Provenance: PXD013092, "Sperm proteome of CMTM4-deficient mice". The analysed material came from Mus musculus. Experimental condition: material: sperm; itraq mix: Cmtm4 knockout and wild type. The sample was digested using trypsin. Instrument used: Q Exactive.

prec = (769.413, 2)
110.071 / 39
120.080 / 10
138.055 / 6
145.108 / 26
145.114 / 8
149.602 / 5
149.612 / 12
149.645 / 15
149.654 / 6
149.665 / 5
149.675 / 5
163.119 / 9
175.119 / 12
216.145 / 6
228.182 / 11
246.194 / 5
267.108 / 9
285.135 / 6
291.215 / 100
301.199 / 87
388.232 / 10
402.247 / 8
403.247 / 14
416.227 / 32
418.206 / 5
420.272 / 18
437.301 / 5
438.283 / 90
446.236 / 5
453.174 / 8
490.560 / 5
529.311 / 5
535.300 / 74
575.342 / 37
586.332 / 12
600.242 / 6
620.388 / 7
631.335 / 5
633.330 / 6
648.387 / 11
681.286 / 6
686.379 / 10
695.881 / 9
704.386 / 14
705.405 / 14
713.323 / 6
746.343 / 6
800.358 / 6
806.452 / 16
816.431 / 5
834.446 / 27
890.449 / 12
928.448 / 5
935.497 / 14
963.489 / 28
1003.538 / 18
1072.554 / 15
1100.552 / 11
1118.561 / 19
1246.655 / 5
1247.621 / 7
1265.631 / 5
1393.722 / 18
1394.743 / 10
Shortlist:
* FK[iTRAQ4plex]DLGEEHFK[iTRAQ4plex]	0.99
Mods: an iTRAQ 4-plex tag on K2 and an iTRAQ 4-plex tag on K10 | Elemental formula: C66[13C]6H108N16[15N]2O19 | Monoisotopic mass: 1536.8180 Da | Source protein: Albumin (ALB, P02769) | Precursor neutral mass: 1536.811 Da | Residues whose order the peaks leave open: none
Assignments: 110.071: Imm-H, 120.080: Imm-F, 145.108: whole tag, 267.108: internal-EH, 285.135: internal-HF, 291.215: y1, 388.232: internal-K[iTRAQ4plex]D, 403.247: b2-NH3, 420.272: b2, 438.283: y2, 453.174: internal-GEEH, 535.300: b3, 575.342: y3, 620.388: a4, 648.387: b4, 686.379: y4-H2O, 695.881: y9^2, 704.386: y4, 705.405: b5, 806.452: a6, 816.431: b6-H2O, 834.446: b6, 890.449: y6, 935.497: a7, 963.489: b7, 1003.538: y7, 1072.554: a8, 1100.552: b8, 1118.561: y8, 1247.621: b9